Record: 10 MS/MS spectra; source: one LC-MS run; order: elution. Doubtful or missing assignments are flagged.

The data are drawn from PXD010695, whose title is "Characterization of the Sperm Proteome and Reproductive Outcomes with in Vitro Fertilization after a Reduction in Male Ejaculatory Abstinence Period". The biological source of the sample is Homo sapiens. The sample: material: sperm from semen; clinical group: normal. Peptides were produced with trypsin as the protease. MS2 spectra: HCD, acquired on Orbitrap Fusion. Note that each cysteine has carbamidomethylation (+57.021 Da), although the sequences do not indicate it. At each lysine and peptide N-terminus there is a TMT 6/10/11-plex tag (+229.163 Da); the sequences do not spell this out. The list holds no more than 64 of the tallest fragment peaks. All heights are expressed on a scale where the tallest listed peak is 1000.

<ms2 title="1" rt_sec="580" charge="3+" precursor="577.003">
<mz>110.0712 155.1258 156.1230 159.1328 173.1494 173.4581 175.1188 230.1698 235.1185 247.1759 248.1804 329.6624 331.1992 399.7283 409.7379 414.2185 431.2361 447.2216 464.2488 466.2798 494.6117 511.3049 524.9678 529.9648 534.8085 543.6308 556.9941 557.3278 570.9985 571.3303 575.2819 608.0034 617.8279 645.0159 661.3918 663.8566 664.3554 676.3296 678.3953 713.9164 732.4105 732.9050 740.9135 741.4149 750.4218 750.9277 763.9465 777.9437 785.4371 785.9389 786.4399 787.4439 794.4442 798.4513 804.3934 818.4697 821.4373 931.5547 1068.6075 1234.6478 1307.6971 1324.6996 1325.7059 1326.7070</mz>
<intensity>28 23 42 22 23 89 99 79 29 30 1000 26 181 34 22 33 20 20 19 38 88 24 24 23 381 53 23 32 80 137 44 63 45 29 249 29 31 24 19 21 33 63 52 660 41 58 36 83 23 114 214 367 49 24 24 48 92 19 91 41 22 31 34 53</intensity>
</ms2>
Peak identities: nothing assigned
Best hit: no peptide assigned

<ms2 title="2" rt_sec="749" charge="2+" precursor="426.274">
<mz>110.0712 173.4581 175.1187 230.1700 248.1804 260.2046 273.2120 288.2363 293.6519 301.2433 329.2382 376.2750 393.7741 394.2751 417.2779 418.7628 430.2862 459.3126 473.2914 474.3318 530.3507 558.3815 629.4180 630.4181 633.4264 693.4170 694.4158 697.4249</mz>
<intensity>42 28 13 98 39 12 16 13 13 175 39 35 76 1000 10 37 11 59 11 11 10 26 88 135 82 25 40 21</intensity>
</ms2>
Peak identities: nothing assigned
Best hit: unknown

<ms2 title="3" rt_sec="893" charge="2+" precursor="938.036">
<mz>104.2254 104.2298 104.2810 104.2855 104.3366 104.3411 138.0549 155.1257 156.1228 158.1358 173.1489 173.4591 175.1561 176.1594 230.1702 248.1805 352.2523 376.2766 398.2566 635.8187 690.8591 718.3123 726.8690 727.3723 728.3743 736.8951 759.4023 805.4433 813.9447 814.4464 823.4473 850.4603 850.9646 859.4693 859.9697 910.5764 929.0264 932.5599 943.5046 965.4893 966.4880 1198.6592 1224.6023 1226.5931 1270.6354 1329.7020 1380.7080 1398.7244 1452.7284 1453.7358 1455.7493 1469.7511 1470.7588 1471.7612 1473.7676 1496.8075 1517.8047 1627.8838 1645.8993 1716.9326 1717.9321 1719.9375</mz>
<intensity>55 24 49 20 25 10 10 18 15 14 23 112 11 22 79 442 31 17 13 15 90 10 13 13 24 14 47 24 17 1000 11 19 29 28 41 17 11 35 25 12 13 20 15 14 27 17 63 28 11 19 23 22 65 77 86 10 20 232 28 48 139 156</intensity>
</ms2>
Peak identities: nothing assigned
Best hit: no confident match

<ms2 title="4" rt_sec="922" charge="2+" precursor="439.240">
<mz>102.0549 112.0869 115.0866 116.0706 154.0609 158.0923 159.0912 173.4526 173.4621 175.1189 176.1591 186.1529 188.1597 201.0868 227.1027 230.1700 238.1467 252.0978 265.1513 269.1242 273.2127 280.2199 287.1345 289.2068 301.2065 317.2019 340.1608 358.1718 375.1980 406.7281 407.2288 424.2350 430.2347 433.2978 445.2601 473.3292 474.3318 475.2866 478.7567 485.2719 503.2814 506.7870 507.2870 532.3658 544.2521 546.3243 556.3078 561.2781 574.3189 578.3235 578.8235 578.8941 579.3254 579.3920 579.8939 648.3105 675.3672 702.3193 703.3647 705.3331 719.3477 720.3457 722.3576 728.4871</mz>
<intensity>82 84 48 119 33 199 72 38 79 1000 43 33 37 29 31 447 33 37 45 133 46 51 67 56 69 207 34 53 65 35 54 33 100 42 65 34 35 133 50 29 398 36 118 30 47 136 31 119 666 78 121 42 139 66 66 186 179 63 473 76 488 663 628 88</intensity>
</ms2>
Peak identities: nothing assigned
Best hit: no reliable match

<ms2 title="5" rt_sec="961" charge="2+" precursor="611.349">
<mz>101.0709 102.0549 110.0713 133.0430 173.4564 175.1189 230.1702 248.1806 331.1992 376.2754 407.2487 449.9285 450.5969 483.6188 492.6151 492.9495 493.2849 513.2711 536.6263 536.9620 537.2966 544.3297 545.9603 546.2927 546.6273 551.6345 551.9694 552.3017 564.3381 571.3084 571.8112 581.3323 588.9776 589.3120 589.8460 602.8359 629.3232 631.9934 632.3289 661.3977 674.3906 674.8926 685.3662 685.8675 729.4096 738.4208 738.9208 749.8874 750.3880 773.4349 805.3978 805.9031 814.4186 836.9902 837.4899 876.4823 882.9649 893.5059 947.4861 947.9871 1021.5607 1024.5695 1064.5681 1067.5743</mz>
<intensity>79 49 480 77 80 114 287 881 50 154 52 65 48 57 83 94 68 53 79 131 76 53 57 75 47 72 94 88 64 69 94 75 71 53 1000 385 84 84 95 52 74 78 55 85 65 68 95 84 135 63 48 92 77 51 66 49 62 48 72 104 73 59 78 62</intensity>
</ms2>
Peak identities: nothing assigned
Best hit: unknown

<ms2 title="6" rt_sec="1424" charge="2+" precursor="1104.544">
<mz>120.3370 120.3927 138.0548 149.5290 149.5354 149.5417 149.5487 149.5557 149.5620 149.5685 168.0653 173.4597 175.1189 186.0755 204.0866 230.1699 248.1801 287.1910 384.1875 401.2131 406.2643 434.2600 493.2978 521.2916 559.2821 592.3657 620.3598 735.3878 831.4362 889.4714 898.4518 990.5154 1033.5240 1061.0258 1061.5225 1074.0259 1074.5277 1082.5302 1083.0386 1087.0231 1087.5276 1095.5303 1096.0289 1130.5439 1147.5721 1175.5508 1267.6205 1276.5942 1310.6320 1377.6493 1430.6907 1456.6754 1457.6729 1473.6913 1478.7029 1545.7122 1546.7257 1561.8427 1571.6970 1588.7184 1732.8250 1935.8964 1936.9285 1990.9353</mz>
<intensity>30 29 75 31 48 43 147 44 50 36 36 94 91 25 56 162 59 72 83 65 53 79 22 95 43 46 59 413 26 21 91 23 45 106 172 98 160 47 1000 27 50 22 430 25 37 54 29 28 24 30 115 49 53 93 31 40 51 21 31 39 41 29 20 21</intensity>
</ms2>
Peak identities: nothing assigned
Best hit: none found

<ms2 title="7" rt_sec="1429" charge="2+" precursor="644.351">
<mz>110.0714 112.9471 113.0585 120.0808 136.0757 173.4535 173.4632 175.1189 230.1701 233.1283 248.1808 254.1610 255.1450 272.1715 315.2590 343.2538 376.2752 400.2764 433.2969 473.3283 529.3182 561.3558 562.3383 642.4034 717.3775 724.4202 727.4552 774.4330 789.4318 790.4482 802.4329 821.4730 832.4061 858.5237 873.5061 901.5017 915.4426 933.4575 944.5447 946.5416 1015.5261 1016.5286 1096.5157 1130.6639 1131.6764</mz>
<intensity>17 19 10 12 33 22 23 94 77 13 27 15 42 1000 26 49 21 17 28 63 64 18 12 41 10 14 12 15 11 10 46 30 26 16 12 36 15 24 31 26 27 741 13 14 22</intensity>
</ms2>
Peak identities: nothing assigned
Best hit: no reliable match

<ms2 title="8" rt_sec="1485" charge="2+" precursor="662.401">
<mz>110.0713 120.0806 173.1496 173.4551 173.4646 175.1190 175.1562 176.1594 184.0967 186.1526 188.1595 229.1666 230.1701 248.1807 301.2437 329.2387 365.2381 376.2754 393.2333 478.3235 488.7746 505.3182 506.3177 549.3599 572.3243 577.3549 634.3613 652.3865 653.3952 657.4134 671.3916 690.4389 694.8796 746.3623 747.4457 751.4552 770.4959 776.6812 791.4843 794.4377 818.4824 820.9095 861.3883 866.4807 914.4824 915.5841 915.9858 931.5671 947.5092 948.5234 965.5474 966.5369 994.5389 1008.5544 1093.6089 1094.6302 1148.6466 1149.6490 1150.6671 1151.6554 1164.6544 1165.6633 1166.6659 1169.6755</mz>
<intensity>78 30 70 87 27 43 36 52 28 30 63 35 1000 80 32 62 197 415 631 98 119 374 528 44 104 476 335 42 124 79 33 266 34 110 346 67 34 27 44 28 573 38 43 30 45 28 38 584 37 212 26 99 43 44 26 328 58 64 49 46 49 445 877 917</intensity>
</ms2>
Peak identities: 376.2754 (y1), 505.3182 (y2), 634.3613 (y3), 747.4457 (y4), 818.4824 (y5), 931.5671 (y6), 393.2333 (b1), 506.3177 (b2), 577.3549 (b3), 690.4389 (b4), 948.5234 (b6), 365.2381 (a1), 478.3235 (a2), 549.3599 (a3), 653.3952 (precursor-H2O++), 230.1701 (intact tag)
Best hit: YLALEEK, 90%
Molecular formula: C56[13C]8H104N10[15N]2O17; Theoretical neutral mass: 1322.7851 Da; Backbone bonds with an ion: 6 of 6

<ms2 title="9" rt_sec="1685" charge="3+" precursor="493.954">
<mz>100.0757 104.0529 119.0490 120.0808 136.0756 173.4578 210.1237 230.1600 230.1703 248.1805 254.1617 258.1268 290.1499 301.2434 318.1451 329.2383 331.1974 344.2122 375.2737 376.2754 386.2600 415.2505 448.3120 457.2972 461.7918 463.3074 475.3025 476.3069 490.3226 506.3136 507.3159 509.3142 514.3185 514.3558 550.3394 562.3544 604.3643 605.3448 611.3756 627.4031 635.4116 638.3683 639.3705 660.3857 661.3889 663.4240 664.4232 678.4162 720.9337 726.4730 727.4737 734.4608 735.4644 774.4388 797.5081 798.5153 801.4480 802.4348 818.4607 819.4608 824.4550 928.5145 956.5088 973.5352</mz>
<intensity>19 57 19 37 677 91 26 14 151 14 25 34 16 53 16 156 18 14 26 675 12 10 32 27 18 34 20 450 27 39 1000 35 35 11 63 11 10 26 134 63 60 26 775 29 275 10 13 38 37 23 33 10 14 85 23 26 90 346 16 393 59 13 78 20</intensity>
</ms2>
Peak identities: nothing assigned
Best hit: no peptide assigned

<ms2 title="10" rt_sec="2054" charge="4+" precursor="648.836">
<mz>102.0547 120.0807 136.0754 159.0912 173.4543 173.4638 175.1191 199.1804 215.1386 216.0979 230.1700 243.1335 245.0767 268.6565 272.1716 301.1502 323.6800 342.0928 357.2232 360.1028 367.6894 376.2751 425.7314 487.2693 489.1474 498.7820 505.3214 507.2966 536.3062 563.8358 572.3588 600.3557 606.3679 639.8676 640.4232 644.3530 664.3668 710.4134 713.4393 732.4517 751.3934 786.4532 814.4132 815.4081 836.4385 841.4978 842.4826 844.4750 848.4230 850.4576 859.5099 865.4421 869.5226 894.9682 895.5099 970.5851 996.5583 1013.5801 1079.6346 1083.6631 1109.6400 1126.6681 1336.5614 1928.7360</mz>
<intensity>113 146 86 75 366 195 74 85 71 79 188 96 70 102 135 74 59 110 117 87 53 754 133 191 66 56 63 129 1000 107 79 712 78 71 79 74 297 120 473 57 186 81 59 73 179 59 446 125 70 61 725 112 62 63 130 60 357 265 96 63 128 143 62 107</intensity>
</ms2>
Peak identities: nothing assigned
Best hit: no reliable match